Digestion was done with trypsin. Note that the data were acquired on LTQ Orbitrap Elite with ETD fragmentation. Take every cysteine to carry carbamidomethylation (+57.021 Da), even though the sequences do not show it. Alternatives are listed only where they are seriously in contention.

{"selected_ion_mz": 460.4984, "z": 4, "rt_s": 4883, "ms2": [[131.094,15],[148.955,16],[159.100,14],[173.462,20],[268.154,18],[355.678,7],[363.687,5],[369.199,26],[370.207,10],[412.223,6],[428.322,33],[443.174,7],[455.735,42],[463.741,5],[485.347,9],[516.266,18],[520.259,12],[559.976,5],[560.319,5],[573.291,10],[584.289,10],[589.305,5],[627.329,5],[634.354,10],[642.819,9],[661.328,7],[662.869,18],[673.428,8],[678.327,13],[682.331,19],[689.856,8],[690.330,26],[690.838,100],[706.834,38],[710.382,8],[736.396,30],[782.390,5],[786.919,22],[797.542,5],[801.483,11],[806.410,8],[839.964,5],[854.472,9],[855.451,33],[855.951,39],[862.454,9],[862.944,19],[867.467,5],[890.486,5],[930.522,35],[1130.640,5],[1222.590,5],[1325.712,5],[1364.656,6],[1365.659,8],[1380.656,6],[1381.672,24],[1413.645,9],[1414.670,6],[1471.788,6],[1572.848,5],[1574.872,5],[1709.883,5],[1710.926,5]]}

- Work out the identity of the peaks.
  589.305 y5; 131.094 z1; 268.154 z2; 369.199 z3; 516.266 z4; 573.291 z5; 355.678 z6 2+; 412.223 z7 2+; 455.735 z8 2+; 520.259 z9 2+; 584.289 z10 2+; 678.327 z12 2+; 706.834 z13 2+; 862.454 z16 2+; 428.322 c4; 485.347 c5; 673.428 c7; 801.483 c8; 930.522 c9; 1130.640 c11; 634.354 c12 2+; 662.869 c13 2+; 1471.788 c14; 736.396 c14 2+; 1572.848 c15; 786.919 c15 2+; 1709.883 c16; 855.451 c16 2+; 370.207 z3+H; 855.951 c16 2+ isotope

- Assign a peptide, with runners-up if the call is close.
  VLVVGSTQESLHGFTHK - 99%

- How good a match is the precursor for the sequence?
  A theoretical m/z of 460.4994 puts the error at -2.3 ppm.

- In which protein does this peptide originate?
  BBSome complex member BBS1 (Bbs1, Q3V3N7), residues 301 to 317.

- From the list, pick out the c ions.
  c4, c5, c7, c8, c9, c11, c12, c13, c14, c15 and c16.